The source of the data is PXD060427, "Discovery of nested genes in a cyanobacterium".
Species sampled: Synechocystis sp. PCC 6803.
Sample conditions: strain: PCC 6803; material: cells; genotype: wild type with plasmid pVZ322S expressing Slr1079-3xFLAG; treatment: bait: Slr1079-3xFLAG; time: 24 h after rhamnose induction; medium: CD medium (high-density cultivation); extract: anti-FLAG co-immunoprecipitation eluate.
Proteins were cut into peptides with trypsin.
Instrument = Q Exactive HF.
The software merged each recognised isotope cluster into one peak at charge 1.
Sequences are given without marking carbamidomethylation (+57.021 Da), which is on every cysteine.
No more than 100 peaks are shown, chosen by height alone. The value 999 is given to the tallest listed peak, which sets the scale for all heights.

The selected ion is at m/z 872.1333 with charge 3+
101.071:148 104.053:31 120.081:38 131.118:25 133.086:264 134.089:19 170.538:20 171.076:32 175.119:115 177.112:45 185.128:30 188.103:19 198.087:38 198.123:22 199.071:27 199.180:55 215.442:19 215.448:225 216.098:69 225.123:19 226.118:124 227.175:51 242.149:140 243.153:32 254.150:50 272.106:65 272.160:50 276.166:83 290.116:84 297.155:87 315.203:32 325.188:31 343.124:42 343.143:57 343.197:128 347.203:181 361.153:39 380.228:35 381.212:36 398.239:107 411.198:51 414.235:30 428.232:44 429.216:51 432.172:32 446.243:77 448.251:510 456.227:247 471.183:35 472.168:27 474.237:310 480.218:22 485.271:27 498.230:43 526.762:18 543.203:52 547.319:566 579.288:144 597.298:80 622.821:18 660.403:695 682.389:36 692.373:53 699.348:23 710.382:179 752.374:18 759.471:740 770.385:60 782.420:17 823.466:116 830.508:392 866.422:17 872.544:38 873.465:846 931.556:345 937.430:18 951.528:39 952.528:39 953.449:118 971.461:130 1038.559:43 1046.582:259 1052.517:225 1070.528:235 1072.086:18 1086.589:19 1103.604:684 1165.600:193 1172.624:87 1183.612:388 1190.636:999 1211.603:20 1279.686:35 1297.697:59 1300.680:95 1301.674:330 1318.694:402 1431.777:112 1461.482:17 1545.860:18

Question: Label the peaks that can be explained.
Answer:
y1 +R	175.12
y2 +T	276.17
y3 +A	347.20
y4 +T	448.25
y5 +V	547.32
y6 +L	660.40
y7 +V	759.47
y8 +A	830.51
y9 +T	931.56
y10 +D	1046.58
y11 +G	1103.60
y12 +S	1190.64
y13 +Q	1318.69
y14 +I	1431.78
b3 +MGT	290.12
b5 +LA	474.24
b7 +PQ	699.35
b8 +A	770.39
b11 +GGS	971.46
b12 +V	1070.53
b13 +L	1183.61
y12-H2O	1172.62
y13-H2O	1300.68
y13-NH3	1301.67
b3-H2O	272.11
b5-H2O	456.23
b8-H2O	752.37
b10-H2O	866.42
b11-H2O	953.45
b12-H2O	1052.52
b13-H2O	1165.60
a5	446.24
int. LA	185.13
int. QS-CO	188.10
int. QS-H2O	198.09
int. PQ-CO	198.12
int. LI-CO	199.18
int. QS	216.10
int. PQ	226.12
int. LI	227.18
int. IQ	242.15
int. GTL-H2O	254.15
int. GTL	272.16
int. APQ	297.16
int. GTLA	343.20
int. PQAGG	411.20
int. PQAGGS	498.23
imm. Q	101.07
imm. M	104.05
int. IQ iso1	243.15

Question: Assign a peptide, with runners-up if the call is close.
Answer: MGTLAPQAGGSVLIQSGDTAVLVTATR, very likely; else MGTALPQAGGSVLIQSGDTAVLVTATR, long shot

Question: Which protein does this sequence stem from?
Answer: Polyribonucleotide nucleotidyltransferase (pnp, P72659), residues 19 to 45.

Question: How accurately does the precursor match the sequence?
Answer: Compared with the calculated m/z (872.1338), the error amounts to -0.6 ppm.

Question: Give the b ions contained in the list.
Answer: b3, b5, b7, b8, b11, b12 and b13.

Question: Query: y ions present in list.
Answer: y1, y2, y3, y4, y5, y6, y7, y8, y9, y10, y11, y12, y13 and y14.